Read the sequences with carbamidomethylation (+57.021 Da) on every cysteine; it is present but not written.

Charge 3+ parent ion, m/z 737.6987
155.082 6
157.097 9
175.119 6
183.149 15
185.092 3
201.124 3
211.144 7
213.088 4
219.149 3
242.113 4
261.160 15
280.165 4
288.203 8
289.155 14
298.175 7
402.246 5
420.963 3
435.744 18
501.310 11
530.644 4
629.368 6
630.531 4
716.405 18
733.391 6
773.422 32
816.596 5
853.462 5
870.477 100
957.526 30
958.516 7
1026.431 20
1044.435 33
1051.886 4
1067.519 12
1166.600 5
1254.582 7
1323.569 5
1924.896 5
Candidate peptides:
1. GAQADHFTESPLSPGSQVQVR: 0.90
Mods: none; Calculated mass: 2210.0716 Da; Mass error: +1.2 ppm; Intensity explained: 77%; Backbone bonds with an ion: 9 of 20; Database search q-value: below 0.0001
What each peak is:
155.082 6 int PG
157.097 9 int SP-CO
175.119 6 y1
183.149 15 int PL-CO
185.092 3 int SP
201.124 3 int LS
211.144 7 int PL
213.088 4 unassigned
219.149 3 unassigned
242.113 4 int SPG
261.160 15 unassigned
280.165 4 int SPL-H2O
288.203 8 unassigned
289.155 14 unassigned
298.175 7 int SPL
402.246 5 y3
420.963 3 unassigned
435.744 18 y8++
501.310 11 y4
530.644 4 unassigned
629.368 6 y5
630.531 4 unassigned
716.405 18 y6
733.391 6 unassigned
773.422 32 y7
816.596 5 unassigned
853.462 5 y8-NH3
870.477 100 y8
957.526 30 y9
958.516 7 unassigned
1026.431 20 b10-H2O
1044.435 33 b10
1051.886 4 unassigned
1067.519 12 unassigned
1166.600 5 unassigned
1254.582 7 b12
1323.569 5 unassigned
1924.896 5 unassigned

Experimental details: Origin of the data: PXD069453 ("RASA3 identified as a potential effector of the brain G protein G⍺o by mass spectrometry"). Sample: Mus musculus. Experimental condition: material: whole brain lysate immunoprecipitate; treatment: control IgG IP; extract: gel plug in-gel tryptic digest. Peptides were generated by digestion with trypsin. Instrument used: Q Exactive Plus. Fragmentation used: HCD.